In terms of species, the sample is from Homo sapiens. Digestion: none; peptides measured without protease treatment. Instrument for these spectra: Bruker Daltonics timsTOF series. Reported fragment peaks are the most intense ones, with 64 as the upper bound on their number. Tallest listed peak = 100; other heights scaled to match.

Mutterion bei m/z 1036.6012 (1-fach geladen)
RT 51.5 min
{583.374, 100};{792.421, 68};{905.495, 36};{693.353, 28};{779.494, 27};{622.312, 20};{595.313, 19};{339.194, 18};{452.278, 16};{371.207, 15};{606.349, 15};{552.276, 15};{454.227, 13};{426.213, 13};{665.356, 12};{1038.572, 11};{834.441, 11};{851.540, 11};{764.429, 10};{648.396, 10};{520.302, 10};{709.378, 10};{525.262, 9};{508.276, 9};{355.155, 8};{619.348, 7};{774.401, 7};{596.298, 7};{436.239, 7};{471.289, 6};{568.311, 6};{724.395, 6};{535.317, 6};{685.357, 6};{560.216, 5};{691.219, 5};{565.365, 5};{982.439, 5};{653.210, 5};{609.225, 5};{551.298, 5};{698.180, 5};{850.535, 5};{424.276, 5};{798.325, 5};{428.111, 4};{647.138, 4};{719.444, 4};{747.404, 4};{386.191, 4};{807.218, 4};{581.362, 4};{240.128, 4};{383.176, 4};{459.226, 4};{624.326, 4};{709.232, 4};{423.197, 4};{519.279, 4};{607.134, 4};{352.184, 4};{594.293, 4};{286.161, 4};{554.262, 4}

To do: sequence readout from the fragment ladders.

Precursor: m/z 1036.6012; charge: 1+; neutral mass: 1035.594 Da.

y series (read from the C-terminus; start 19.018, water plus a proton):
y? 583.374: +564.356 = an unassigned stretch
y? 779.494: +196.120 = possibly P + V
y? 850.535: +71.041 = A
Last y ion to whole peptide (MH+): 186.07 = possibly W, or A + D, or E + G

b ions read from the N-terminal end; the starting point is a proton (1.007):
b? 355.155: +354.148 = an unassigned stretch
b? 454.227: +99.072 = V
b? 622.312: +168.085 = possibly A + P
b? 693.353: +71.041 = A
b? 792.421: +99.068 = V
b? 905.495: +113.074 = L/I
Delta mass, final b ion to full peptide (MH+ minus water): 113.10 = L/I

b 355.155 plus y 779.494 differs from the neutral mass plus two protons by 97.04 = P

Reading, N- to C-terminus: (186.07 Da)APV(168.085 Da)AVLL (unresolved stretches are given as masses). Any L could be I.

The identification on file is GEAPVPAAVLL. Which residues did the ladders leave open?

Gap 186.07 -> GE (186.064)
Gap 168.085 -> PA (168.090)
The peptide's calculated mass is 1035.596 Da.

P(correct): 0.99
Peak identities: 240.128 [internal PAA] | 339.194 [internal VPAA] | 355.155 [b4+] | 452.278 [internal PAAVL] | 454.227 [b5+] | 535.317 [internal PVPAAV] | 583.374 [y6+] | 622.312 [b7+] | 665.356 [a8+] | 693.353 [b8+] | 764.429 [a9+] | 774.401 [b9-H2O+] | 779.494 [y8+] | 792.421 [b9+] | 850.535 [y9+] | 905.495 [b10+]